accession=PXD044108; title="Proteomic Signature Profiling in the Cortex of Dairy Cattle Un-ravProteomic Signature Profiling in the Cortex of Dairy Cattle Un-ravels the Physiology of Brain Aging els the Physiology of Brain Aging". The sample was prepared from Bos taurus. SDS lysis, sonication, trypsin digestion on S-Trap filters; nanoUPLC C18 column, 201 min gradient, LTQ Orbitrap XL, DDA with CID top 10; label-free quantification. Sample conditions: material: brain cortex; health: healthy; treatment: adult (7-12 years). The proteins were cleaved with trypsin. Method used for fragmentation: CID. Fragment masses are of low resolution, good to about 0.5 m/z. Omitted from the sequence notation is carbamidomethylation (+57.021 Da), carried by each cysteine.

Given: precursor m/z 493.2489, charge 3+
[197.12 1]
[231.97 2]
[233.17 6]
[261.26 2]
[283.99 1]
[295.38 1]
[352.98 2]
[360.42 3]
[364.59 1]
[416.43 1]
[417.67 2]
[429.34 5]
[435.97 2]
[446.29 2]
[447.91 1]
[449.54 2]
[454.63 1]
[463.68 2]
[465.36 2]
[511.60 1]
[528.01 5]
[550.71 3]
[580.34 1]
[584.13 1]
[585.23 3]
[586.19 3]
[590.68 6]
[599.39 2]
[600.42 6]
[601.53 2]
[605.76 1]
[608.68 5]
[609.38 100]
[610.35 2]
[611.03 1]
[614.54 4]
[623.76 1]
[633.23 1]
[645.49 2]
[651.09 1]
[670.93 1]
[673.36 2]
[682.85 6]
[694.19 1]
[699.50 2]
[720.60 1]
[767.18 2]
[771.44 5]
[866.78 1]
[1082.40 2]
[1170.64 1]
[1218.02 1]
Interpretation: LFYSTFATEDRK 0.40 / MEEISLANLDTNK 0.25
More than one peptide fits the precursor and some of the fragments.
Marked peaks, assuming the first: a2 (233.17), y6²⁺ (360.42), y9²⁺ (528.01), y10-H2O²⁺ (600.42), y10²⁺ (609.38), y11²⁺ (682.85)